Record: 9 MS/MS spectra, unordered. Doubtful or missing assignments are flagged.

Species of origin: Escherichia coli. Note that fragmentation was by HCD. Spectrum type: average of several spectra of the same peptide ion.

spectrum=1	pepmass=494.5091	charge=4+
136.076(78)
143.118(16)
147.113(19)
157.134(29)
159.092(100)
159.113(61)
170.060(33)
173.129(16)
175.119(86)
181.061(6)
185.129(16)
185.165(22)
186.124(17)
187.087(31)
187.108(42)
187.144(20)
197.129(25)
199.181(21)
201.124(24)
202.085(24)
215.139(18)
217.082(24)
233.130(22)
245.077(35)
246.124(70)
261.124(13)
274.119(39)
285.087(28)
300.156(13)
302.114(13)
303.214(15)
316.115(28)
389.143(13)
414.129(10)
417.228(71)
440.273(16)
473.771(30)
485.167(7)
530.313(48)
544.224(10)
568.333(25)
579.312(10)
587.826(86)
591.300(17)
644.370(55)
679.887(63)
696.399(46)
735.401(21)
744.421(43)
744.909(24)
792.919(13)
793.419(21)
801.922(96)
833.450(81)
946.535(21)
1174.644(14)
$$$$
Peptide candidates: {"VSWDEALDLIHQQHKR": "very high"}
Interpreted peaks: 175.119 (y1+), 303.214 (y2+), 440.273 (y3+), 568.333 (y4+), 833.450 (y6+), 417.228 (y6++), 946.535 (y7+), 473.771 (y7++), 530.313 (y8++), 1174.644 (y9+), 587.826 (y9++), 644.370 (y10++), 679.887 (y11++), 801.922 (y13++), 187.108 (b2+), 579.312 (y9-NH3++), 735.401 (y12-H2O++), 792.919 (y13-H2O++), 159.113 (a2+), 157.134 (internal-AL-CO), 185.129 (internal-AL), 217.082 (internal-DE-CO), 245.077 (internal-DE), 246.124 (internal-SW-CO), 274.119 (internal-SW), 300.156 (internal-ALD), 302.114 (internal-WD), 316.115 (internal-DEA), 389.143 (internal-SWD), 159.092 (imm. W), 793.419 (y13-H2O++ M+1)

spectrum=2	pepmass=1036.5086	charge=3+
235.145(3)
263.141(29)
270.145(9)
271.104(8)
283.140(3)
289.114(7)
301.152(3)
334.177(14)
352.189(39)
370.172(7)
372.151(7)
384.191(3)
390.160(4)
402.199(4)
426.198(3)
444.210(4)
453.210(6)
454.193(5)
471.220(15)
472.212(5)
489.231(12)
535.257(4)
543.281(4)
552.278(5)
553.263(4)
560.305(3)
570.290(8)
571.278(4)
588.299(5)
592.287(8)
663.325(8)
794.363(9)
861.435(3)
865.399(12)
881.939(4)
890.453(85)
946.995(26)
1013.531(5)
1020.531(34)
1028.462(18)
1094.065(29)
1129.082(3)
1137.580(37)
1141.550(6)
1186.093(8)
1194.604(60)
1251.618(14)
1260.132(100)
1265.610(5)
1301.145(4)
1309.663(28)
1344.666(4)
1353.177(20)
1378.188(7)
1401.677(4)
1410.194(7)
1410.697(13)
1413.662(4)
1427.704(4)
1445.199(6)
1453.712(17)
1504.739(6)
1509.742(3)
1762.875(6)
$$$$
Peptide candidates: {"VTSNSVMN[+0.9840]SFFIPRLGSQIYAMAGMQTR": "moderate", "VTSN[+0.9840]SVMNSFFIPRLGSQIYAMAGMQTR": "very low"}
Localization is not certain.
Interpreted peaks for the leading candidate: 592.287 (y5+), 663.325 (y6+), 794.363 (y7+), 865.399 (y8+), 1028.462 (y9+), 1141.550 (y10+), 571.278 (y10++), 1413.662 (y13+), 890.453 (y16++), 946.995 (y17++), 1020.531 (y18++), 1094.065 (y19++), 1137.580 (y20++), 1410.697 (y25++), 1504.739 (y27++), 402.199 (b4+), 489.231 (b5+), 588.299 (b6+), 1762.875 (y16-NH3+), 881.939 (y16-NH3++), 1186.093 (y21-H2O++), 1301.145 (y23-H2O++), 1344.666 (y24-H2O++), 1401.677 (y25-H2O++), 1445.199 (y26-H2O++), 270.145 (b3-H2O+), 384.191 (b4-H2O+), 471.220 (b5-H2O+), 570.290 (b6-H2O+), 560.305 (a6+), 271.104 (internal-SNS-H2O), 283.140 (internal-NSV-H2O), 289.114 (internal-SNS), 301.152 (internal-NSV), 390.160 (internal-TSNS)

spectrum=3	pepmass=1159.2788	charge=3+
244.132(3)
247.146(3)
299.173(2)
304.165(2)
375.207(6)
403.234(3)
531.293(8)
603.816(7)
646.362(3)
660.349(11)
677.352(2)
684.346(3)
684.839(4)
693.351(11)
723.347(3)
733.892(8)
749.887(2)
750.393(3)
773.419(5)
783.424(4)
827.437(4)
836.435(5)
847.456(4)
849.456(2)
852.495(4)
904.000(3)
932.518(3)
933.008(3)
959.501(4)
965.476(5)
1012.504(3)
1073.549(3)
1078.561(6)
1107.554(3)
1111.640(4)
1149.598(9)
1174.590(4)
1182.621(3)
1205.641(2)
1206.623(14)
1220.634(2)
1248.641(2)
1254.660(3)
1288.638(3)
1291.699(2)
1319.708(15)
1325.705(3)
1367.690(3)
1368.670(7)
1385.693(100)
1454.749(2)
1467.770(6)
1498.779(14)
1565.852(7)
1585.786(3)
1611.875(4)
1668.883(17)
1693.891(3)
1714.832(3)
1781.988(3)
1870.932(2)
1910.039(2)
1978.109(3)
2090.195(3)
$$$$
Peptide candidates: {"VSGDIHNIELAGIFVQ[+0.9840]IGLLPNTNWLEGAVER": "very high"}
Interpreted peaks: 304.165 (y2+), 403.234 (y3+), 531.293 (y5+), 773.419 (y7+), 959.501 (y8+), 1073.549 (y9+), 1174.590 (y10+), 1288.638 (y11+), 1385.693 (y12+), 693.351 (y12++), 1498.779 (y13+), 749.887 (y13++), 1611.875 (y14+), 1668.883 (y15+), 1781.988 (y16+), 244.132 (b3+), 723.347 (b7+), 836.435 (b8+), 965.476 (b9+), 1078.561 (b10+), 1149.598 (b11+), 1206.623 (b12+), 603.816 (b12++), 1319.708 (b13+), 733.892 (b14++), 1565.852 (b15+), 783.424 (b15++), 933.008 (b18++), 1367.690 (y12-H2O+), 1368.670 (y12-NH3+), 684.346 (y12-H2O++), 684.839 (y12-NH3++), 1291.699 (a13+), 247.146 (internal-FV), 750.393 (y13++ M+1)

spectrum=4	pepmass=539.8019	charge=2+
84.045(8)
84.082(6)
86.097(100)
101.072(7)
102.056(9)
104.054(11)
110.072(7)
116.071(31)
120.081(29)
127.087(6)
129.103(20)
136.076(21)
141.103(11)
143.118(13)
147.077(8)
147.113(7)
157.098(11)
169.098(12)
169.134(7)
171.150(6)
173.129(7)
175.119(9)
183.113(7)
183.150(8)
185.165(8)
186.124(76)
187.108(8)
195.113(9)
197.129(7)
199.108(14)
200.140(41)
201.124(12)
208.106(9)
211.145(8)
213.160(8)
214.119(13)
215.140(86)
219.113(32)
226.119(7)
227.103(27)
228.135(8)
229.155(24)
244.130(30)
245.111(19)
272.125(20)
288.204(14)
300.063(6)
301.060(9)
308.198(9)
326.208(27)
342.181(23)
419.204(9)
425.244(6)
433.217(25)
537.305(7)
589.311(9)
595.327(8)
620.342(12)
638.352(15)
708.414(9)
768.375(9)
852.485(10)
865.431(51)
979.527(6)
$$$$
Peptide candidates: {"VGDVLFAMVK": "very high"}
Interpreted peaks: 147.113 (y1+), 595.327 (y5+), 708.414 (y6+), 979.527 (y9+), 157.098 (b2+), 272.125 (b3+), 229.155 (y2-NH3+), 129.103 (a2+), 244.130 (a3+), 84.082 (imm. K-NH3), 86.097 (imm. L/I), 104.054 (imm. M), 120.081 (imm. F)

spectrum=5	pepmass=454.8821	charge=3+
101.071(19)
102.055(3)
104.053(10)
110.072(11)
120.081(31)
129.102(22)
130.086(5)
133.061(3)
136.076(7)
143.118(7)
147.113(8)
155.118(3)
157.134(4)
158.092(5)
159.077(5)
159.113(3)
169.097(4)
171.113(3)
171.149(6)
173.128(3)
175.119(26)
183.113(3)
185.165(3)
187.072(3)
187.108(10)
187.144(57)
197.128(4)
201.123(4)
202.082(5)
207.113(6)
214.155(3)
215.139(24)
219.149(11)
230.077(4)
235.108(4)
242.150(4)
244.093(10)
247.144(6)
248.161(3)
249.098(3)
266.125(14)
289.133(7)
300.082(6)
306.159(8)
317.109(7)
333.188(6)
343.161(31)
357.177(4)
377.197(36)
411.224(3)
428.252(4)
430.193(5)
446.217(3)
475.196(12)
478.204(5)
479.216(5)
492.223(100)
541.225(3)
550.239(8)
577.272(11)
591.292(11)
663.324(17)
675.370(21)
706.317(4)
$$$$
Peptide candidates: {"VDQLSNDVN[+0.9840]AMR": "very high"}
Interpreted peaks: 175.119 (y1+), 306.159 (y2+), 377.197 (y3+), 492.223 (y4+), 591.292 (y5+), 706.317 (y6+), 343.161 (b3+), 158.092 (y1-NH3+), 289.133 (y2-NH3+), 475.196 (y4-NH3+), 187.108 (a2+), 317.109 (internal-SND), 357.177 (internal-DQL), 430.193 (internal-LSND), 101.071 (imm. Q), 104.053 (imm. M)

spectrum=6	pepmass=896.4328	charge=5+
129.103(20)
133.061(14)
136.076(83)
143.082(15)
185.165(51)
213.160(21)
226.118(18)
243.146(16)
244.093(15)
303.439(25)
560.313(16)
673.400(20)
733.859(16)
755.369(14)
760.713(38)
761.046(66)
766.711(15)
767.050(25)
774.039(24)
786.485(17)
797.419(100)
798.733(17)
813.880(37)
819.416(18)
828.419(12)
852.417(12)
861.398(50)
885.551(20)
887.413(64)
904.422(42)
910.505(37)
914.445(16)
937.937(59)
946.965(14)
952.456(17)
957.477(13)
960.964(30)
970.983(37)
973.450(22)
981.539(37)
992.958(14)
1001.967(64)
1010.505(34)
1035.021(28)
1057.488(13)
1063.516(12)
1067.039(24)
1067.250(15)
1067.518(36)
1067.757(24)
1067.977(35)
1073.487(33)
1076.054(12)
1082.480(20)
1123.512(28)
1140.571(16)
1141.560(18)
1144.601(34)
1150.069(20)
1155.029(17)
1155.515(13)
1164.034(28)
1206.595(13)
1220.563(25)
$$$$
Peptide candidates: {"VIPTEN[+0.9840]TTGSAVDVQHELAGLVDQGATFC[+57.0215]AM[+15.9949]EVSSHGLVQHR": "high"}
Interpreted peaks: 560.313 (y10++), 733.859 (y13++), 813.880 (y14++), 887.413 (y15++), 937.937 (y16++), 973.450 (y17++), 1001.967 (y18++), 1123.512 (y20++), 213.160 (b2+), 914.445 (b9+), 946.965 (b18++), 992.958 (y18-H2O++), 1057.488 (y19-NH3++), 1164.034 (y21-H2O++), 1220.563 (y22-H2O++), 185.165 (a2+)

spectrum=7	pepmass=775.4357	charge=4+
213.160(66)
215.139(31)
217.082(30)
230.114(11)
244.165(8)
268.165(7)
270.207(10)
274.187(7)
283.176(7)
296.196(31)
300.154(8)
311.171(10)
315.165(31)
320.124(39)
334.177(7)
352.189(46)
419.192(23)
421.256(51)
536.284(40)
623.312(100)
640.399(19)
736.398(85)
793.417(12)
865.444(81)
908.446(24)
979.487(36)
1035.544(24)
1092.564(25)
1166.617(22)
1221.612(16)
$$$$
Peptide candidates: {"VLTVNIKGAVLASEQALREAGIELSDFVR": "high"}
Interpreted peaks: 274.187 (y2+), 421.256 (y3+), 536.284 (y4+), 623.312 (y5+), 736.398 (y6+), 865.444 (y7+), 1035.544 (y9+), 213.160 (b2+), 640.399 (b6+), 296.196 (b3-H2O+), 215.139 (internal-LT), 217.082 (internal-SE), 300.154 (internal-GIE), 315.165 (internal-TVN)

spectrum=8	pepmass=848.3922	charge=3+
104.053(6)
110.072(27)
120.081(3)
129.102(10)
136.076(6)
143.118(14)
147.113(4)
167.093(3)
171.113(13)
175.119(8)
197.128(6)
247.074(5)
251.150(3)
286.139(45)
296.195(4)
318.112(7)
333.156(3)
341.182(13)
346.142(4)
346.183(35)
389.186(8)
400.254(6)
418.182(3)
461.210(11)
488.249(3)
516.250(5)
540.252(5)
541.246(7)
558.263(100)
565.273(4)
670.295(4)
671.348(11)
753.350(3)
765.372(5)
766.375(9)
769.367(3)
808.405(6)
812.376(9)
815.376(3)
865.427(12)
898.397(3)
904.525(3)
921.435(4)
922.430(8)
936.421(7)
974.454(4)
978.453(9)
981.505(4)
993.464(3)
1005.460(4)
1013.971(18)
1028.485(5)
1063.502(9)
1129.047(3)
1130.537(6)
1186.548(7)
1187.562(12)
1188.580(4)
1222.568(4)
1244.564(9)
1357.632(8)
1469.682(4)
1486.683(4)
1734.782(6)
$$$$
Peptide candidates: {"VADMVAN[+0.9840]FAHEIDTYGHIPN[+0.9840]GNR": "very high"}
Interpreted peaks: 175.119 (y1+), 346.183 (y3+), 461.210 (y4+), 558.263 (y5+), 671.348 (y6+), 808.405 (y7+), 865.427 (y8+), 1028.485 (y9+), 565.273 (y10++), 1244.564 (y11+), 1357.632 (y12+), 1486.683 (y13+), 812.376 (y14++), 921.435 (y16++), 753.350 (y20+++), 815.376 (y22+++), 171.113 (b2+), 286.139 (b3+), 516.250 (b5+), 993.464 (b18++), 1469.682 (y13-NH3+), 1005.460 (y18-H2O++), 143.118 (a2+), 488.249 (a5+), 247.074 (internal-DM), 251.150 (internal-HI), 318.112 (internal-ADM), 346.142 (internal-DMV), 104.053 (imm. M), 110.072 (imm. H), 120.081 (imm. F), 136.076 (imm. Y)

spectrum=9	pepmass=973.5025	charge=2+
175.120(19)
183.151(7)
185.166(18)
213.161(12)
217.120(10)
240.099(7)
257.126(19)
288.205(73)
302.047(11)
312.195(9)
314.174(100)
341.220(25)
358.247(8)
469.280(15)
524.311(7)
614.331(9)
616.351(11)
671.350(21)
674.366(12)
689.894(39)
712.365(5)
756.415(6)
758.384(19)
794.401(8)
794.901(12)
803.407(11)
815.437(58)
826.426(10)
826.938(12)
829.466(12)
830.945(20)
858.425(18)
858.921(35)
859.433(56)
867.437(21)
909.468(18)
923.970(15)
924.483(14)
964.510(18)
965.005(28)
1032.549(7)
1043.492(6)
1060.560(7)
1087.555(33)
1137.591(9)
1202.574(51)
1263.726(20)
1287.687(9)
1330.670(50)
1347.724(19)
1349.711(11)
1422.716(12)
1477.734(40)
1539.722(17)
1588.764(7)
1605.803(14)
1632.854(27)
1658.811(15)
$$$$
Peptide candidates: {"VLQQFKDDITSGPNDLR": "very high"}
Interpreted peaks: 175.120 (y1+), 288.205 (y2+), 614.331 (y5+), 671.350 (y6+), 758.384 (y7+), 859.433 (y8+), 1202.574 (y11+), 1330.670 (y12+), 1477.734 (y13+), 1605.803 (y14+), 803.407 (y14++), 867.437 (y15++), 923.970 (y16++), 213.161 (b2+), 341.220 (b3+), 469.280 (b4+), 616.351 (b5+), 1658.811 (b15+), 1588.764 (y14-NH3+), 794.401 (y14-H2O++), 858.425 (y15-H2O++), 858.921 (y15-NH3++), 185.166 (a2+), 964.510 (prec-H2O++), 965.005 (prec-NH3++), 257.126 (internal-QQ), 794.901 (y14-H2O++ M+1), 924.483 (y16++ M+1)